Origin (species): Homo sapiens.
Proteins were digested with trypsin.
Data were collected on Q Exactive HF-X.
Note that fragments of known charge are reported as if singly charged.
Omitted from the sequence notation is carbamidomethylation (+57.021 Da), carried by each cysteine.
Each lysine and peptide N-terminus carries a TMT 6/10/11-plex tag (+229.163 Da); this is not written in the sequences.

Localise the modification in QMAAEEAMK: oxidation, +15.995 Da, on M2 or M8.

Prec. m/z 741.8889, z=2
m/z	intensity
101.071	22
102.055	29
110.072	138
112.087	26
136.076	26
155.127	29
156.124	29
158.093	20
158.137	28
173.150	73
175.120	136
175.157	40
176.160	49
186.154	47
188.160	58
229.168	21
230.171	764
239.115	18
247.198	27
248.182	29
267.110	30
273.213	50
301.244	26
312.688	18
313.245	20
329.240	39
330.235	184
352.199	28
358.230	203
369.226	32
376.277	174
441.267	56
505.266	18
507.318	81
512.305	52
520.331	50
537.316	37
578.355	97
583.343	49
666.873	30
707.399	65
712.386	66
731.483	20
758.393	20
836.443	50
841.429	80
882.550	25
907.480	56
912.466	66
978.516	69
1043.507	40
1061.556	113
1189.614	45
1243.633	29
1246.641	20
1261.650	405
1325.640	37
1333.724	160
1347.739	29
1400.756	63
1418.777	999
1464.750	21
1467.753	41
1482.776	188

Supporting ion data: y2 at 507.318, y3 at 578.355 and y7 at 978.516. Fit: M2, not M8. Answer: M2 (QM[+15.9949]AAEEAMK).

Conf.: 99%
Annotation:
101.07 → imm(Q)
102.06 → imm(E)
230.17 → whole tag
330.24 → a1
358.23 → b1
376.28 → y1
441.27 → b2-CH4SO
505.27 → b2
507.32 → y2
512.31 → b3-CH4SO
578.36 → y3
583.34 → b4-CH4SO
707.40 → y4
712.39 → b5-CH4SO
836.44 → y5
841.43 → b6-CH4SO
907.48 → y6
912.47 → b7-CH4SO
978.52 → y7
1043.51 → b8-CH4SO
1061.56 → y8-CH4SO
1482.78 → parent